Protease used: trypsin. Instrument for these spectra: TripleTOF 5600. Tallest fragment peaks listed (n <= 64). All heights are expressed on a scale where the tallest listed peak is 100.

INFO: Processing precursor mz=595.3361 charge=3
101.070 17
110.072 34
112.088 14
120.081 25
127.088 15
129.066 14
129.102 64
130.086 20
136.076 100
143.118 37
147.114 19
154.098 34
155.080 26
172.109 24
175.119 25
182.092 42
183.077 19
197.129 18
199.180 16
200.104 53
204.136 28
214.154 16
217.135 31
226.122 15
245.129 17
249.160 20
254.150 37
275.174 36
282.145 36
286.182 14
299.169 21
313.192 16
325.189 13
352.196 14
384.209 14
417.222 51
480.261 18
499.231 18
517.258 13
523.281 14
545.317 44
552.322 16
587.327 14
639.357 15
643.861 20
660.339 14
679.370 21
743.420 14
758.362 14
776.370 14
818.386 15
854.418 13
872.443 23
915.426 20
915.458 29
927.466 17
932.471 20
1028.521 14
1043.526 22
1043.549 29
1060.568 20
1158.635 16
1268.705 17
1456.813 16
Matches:
1. QAVAQILPFRDQNRK	0.99
Elemental formula: C78H130N26O22
Calculated monoisotopic mass: 1782.9853 Da
Mass error: +0.7 ppm
Neutral mass: 1782.986 Da
Order not fixed by the main ion series: Q1-A2, A4-Q5, P8-R10, Q12-R14
Assignments: 101.070: a(1) | 112.088: R-NH3 immonium | 120.081: F immonium | 129.102: y(1)-H2O | 130.086: y(1)-NH3 | 147.114: y(1) | 172.109: a(2) | 182.092: b(2)-H2O | 183.077: b(2)-NH3 | 200.104: b(2) | 282.145: b(3)-NH3 | 286.182: y(2)-NH3 | 299.169: b(3) | 352.196: b(4)-H2O | 480.261: b(5)-H2O | 545.317: y(4) | 587.327: y(9)²⁺ | 643.861: y(10)²⁺ | 660.339: y(5) | 743.420: y(12)²⁺ | 758.362: int. PFRDQN | 1043.549: y(8)-NH3 | 1060.568: y(8) | 1268.705: y(10)-H2O